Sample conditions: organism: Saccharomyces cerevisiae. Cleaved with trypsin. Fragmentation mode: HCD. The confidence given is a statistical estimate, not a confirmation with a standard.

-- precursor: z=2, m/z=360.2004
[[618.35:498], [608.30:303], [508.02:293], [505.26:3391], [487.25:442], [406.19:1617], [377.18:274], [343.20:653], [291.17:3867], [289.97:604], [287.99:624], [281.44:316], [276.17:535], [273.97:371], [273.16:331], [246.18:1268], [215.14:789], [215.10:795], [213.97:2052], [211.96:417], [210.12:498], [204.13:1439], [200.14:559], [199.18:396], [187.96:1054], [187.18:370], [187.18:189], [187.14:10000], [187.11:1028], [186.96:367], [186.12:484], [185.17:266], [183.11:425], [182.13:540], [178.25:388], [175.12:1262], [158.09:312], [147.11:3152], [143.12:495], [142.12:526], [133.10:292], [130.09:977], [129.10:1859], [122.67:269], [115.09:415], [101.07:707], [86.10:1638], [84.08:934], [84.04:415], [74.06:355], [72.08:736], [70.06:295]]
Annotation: 147.11 y1+ | 204.13 y2+ | 291.17 y3+ | 406.19 y4+ | 505.26 y5+ | 618.35 y6+ | 215.14 b2+ | 129.10 y1-H2O+ | 130.09 y1-NH3+ | 186.12 y2-H2O+ | 187.11 y2-NH3+ | 273.16 y3-H2O+ | 487.25 y5-H2O+ | 74.06 a1+ | 187.14 a2+ | 215.10 internal VD | 72.08 imm. V | 86.10 imm. L/I
Suggested sequence: TIVDSGK
Probability correct: 0.99
Modifications: none | Chemical formula: C30H54N8O12 | Calculated mass: 718.3861 Da | Share of listed intensity explained: 64% | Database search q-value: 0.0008 | Order not fixed by the main ion series: none